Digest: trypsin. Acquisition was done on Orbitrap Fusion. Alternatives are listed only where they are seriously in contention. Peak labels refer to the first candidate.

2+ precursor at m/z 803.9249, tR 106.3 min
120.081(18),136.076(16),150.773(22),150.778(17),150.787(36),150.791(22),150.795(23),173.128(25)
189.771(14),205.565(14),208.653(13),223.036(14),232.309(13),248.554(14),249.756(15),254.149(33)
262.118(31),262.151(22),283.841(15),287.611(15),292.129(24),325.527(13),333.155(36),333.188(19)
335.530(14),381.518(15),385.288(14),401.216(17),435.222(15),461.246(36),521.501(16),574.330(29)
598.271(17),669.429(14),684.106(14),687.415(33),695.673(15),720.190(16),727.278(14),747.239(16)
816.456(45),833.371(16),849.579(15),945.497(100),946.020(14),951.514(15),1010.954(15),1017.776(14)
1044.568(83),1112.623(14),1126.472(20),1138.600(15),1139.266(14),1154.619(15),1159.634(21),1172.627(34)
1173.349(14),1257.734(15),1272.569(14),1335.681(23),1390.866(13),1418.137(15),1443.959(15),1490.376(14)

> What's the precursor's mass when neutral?
The calculation (m/z − 1.00728) × 2 returns 1605.835 Da.

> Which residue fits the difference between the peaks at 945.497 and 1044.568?
The match is valine (V): gap 99.071, residue mass 99.068.

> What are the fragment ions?
136.076 = imm. Y | 254.149 = b3-H2O | 262.151 = y2 | 333.188 = y3 | 435.222 = b4 | 461.246 = y4 | 574.330 = y5 | 687.415 = y6 | 816.456 = y7 | 945.497 = y8 | 1044.568 = y9 | 1154.619 = y10-H2O | 1172.627 = y10 | 1335.681 = y11

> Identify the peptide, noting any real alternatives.
ASIYQVEELIQASR
How sure: very high
Also possible: n/a

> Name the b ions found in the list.
b4.